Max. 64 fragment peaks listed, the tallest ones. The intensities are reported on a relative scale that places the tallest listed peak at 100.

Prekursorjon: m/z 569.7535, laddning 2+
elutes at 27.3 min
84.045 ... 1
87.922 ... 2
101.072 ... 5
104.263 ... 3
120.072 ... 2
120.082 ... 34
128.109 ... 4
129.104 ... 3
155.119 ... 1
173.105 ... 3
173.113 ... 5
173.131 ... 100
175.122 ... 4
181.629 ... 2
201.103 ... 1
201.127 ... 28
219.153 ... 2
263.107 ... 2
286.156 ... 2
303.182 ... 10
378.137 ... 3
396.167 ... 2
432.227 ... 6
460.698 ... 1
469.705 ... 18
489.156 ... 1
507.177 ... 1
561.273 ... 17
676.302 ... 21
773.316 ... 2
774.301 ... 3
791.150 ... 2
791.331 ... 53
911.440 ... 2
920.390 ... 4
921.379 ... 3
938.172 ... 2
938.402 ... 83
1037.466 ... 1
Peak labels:
175.122,y1 +R
303.182,y2 +Q
432.227,y3 +E
561.273,y4 +E
676.302,y5 +D
791.331,y6 +N[Deamidated]
396.167,y6(2+)
938.402,y7 +F
469.705,y7(2+)
1037.466,y8 +V
201.127,b2 +TV
286.156,y2-NH3
773.316,y6-H2O
774.301,y6-NH3
920.390,y7-H2O
921.379,y7-NH3
460.698,y7-H2O(2+)
173.131,a2
263.107,FN[Deamidated] internal
378.137,FN[Deamidated]D internal
489.156,N[Deamidated]DEE internal
84.045,Imm-E-H2O
101.072,Imm-Q
120.082,Imm-F
Top candidate: TVFN[Deamidated]DEEQR, probability 99%
PTMs: deamidation on N4 | Formula: C47H71N13O20 | Precursor error: -1.2 ppm | Intensity explained: 92% | Precursor neutral mass: 1137.492 Da

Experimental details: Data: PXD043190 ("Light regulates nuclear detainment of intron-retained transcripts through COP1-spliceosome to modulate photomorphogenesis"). Species: Arabidopsis thaliana. Sample details: genotype: DCS1 overexpression (YFP tag); treatment: immunoprecipitation bait DCS1 (YFP tag). The proteins underwent trypsin digestion. Mass spectrometer: Orbitrap Fusion. Fragmentation method: HCD.